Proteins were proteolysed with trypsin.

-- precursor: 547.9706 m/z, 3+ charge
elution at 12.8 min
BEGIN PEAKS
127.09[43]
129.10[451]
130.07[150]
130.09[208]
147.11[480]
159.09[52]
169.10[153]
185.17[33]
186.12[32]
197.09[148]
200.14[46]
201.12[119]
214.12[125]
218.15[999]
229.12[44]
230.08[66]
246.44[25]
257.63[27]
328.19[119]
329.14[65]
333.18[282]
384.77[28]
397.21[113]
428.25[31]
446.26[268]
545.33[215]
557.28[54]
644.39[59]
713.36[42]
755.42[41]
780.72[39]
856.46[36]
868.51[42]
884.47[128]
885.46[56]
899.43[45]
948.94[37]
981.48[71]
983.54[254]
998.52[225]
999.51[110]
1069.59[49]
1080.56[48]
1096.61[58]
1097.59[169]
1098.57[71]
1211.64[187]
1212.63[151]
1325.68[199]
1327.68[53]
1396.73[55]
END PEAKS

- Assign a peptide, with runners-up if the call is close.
  1. VNDIVRDWVVLDAK (confident)

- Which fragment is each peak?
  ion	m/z
y1-H2O+	129.10
y1-NH3+	130.09
y1+	147.11
imm W	159.09
a2+	186.12
b2-NH3+	197.09
y2-H2O+	200.14
y2-NH3+	201.12
b2+	214.12
y2+	218.15
int. DI	229.12
int. ND	230.08
int. DIV	328.19
b3+	329.14
y3+	333.18
y4-H2O+	428.25
y4+	446.26
y5+	545.33
int. VRDW	557.28
y6+	644.39
b8-NH3+	981.48
b9-NH3+	1080.56

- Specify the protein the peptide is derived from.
  Large ribosomal subunit protein uL13 (rplM, P56038, Helicobacter pylori), residues 7 to 20.